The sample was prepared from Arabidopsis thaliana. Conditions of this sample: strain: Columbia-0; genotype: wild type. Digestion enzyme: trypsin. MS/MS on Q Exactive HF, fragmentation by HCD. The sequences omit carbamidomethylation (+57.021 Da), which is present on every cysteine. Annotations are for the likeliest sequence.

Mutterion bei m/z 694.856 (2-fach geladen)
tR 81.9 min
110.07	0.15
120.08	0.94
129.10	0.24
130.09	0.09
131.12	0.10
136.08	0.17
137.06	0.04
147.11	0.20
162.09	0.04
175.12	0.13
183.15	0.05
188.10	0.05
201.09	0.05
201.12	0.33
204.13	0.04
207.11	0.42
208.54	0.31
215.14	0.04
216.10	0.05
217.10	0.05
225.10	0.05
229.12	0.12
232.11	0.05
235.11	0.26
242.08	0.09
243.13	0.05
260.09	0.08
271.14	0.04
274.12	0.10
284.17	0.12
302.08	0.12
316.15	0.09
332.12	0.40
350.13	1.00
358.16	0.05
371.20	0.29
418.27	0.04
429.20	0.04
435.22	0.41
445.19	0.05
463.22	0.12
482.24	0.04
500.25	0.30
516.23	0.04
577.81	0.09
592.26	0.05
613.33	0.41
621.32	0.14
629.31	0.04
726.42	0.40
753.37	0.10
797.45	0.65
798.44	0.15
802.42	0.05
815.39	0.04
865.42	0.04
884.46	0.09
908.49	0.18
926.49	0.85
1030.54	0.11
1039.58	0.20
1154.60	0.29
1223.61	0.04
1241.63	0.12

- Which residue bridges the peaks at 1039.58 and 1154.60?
  They sit 115.02 apart, and that matches aspartate (D) (residue mass 115.03).

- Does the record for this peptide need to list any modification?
  No, there is none to report.

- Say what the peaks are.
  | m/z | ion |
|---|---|
| 147.11 | y1 |
| 284.17 | y2 |
| 371.20 | y3 |
| 500.25 | y4 |
| 613.33 | y5 |
| 726.42 | y6 |
| 797.45 | y7 |
| 926.49 | y8 |
| 1039.58 | y9 |
| 1154.60 | y10 |
| 577.81 | y10++ |
| 1241.63 | y11 |
| 621.32 | y11++ |
| 235.11 | b2 |
| 350.13 | b3 |
| 463.22 | b4 |
| 592.26 | b5 |
| 129.10 | y1-H2O |
| 130.09 | y1-NH3 |
| 482.24 | y4-H2O |
| 1223.61 | y11-H2O |
| 217.10 | b2-H2O |
| 332.12 | b3-H2O |
| 207.11 | a2 |
| 435.22 | a4 |
| 201.09 | internal EA |
| 201.12 | internal DI-CO |
| 215.14 | internal IE-CO |
| 225.10 | internal SH |
| 229.12 | internal DI |
| 243.13 | internal IE |
| 316.15 | internal SDI |
| 358.16 | internal DIE |
| 429.20 | internal DIEA |
| 445.19 | internal SDIE |
| 110.07 | immonium H |
| 120.08 | immonium F |

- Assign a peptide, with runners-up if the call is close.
  FSDIEALIESHK, very high, 99%

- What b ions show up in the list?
  b2, b3, b4 and b5.

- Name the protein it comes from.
  Pentatricopeptide repeat-containing protein At2g18520, mitochondrial (At2g18520, Q9ZU67), residues 83 to 94 (not unique: other genes encoding it, 2).